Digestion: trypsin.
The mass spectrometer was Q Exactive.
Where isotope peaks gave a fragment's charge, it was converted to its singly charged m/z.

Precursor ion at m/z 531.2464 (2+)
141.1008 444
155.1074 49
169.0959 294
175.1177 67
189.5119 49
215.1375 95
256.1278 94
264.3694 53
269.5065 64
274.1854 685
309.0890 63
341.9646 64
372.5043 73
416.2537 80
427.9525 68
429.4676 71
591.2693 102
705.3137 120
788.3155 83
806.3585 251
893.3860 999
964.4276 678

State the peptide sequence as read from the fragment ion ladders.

Precursor neutral mass is 1060.478 Da (m/z 531.2464, charge state 2+).

y series read C-terminus first; origin at water plus a proton (19.018):
y1 175.1177: +156.0999 = R
y2 274.1854: +99.0677 = V
y? 591.2693: +317.0839 = an unread stretch
y? 705.3137: +114.0444 = N
y? 806.3585: +101.0448 = T
y? 893.3860: +87.0275 = S
y? 964.4276: +71.0416 = A
Interval from the last y ion to the full peptide (MH+): 97.06 = P

Stepping through the b ions from the N-terminus, beginning from a proton (1.007):
b2 169.0959: +168.0886 = maybe A + P; order not shown
b3 256.1278: +87.0319 = S

From these steps alone: PASTN[gap 317.0839]VR.

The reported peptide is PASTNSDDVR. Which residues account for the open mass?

The gap of 317.0839 is SDD, calculated 317.086.
Whole peptide: calculated 1060.479 Da, measured 1060.478.

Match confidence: 99%
Peak annotations: [(141.1008, "a2"), (169.0959, "b2"), (175.1177, "y1"), (256.1278, "b3"), (274.1854, "y2"), (591.2693, "y5"), (705.3137, "y6"), (806.3585, "y7"), (893.3860, "y8"), (964.4276, "y9")]